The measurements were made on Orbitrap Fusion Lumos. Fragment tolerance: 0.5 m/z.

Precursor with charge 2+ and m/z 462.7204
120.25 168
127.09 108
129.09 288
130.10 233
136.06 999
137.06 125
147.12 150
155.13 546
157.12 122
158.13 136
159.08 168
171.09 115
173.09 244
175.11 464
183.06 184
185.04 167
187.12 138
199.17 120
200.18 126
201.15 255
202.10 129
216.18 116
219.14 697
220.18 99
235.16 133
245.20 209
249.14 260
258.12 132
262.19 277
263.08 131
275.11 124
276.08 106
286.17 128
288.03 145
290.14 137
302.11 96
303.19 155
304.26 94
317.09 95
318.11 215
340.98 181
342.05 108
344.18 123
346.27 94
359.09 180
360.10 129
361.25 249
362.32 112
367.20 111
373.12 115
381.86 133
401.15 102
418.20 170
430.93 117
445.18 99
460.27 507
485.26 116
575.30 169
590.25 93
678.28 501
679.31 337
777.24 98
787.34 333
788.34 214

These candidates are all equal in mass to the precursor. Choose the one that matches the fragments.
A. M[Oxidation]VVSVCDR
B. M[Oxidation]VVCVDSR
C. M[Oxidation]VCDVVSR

M[Oxidation]VCDVVSR, option C. Matches (b and y ions) = 5 for A, 6 for B and 8 for C.

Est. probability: 0.99
Labelled peaks: 157.12 (y1-H2O) | 175.11 (y1) | 219.14 (a2) | 262.19 (y2) | 344.18 (y3-NH3) | 361.25 (y3) | 460.27 (y4) | 575.30 (y5) | 678.28 (y6)